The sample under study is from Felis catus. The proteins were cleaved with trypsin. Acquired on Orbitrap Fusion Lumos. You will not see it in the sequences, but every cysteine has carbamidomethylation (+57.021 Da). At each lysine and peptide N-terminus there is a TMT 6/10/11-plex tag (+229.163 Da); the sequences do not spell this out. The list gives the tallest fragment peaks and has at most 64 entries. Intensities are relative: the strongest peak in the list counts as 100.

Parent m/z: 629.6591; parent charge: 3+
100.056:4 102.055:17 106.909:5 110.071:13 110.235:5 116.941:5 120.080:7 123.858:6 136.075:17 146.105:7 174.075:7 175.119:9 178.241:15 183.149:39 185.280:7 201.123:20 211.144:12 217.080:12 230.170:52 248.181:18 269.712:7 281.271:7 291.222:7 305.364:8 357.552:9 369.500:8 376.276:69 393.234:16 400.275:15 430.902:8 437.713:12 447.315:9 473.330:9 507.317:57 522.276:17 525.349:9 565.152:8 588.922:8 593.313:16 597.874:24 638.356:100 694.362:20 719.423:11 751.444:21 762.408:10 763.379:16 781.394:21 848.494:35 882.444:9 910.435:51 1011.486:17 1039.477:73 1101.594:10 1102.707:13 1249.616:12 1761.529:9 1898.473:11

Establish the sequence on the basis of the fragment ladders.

Neutral precursor mass: 1885.955 Da, from m/z 629.6591 at charge 3+.

The y-ion series, read from the C-terminus, with a start of 19.018 (water plus a proton):
y1 376.276: +357.258 = K(+229.16)
y2 507.317: +131.041 = M
y3 638.356: +131.039 = M
y4 751.444: +113.088 = L/I
y5 848.494: +97.050 = P
MH+ minus the last y ion: 1038.47 = an unread stretch

From a start of one proton (1.007), the b ions read from the N-terminal end:
b1 393.234: +392.227 = Y with the terminal +229.16
b2 522.276: +129.042 = E
b3 593.313: +71.037 = A
b4 694.362: +101.049 = T
b5 781.394: +87.032 = S
b6 910.435: +129.041 = E
b7 1039.477: +129.042 = E
b9 1249.616: +210.139 = maybe L/I + P; order not shown
From the final b ion to the whole peptide (MH+ minus water): 619.34 = an unread stretch

The peptide assignment is YEATSEEPIMMK, for which the calculated mass is 1885.957 Da. Caveat: nothing in these steps tells L from I.

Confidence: almost certain
Ion assignments: immonium E 102.055; immonium Y 136.075; PI-CO internal 183.149; PI internal 211.144; SE internal 217.080; whole tag 230.170; y1 376.276; b1 393.234; y2 507.317; b2 522.276; b3 593.313; y3 638.356; b4 694.362; y4 751.444; b5-H2O 763.379; b5 781.394; y5 848.494; a6 882.444; b6 910.435; a7 1011.486; b7 1039.477; b9 1249.616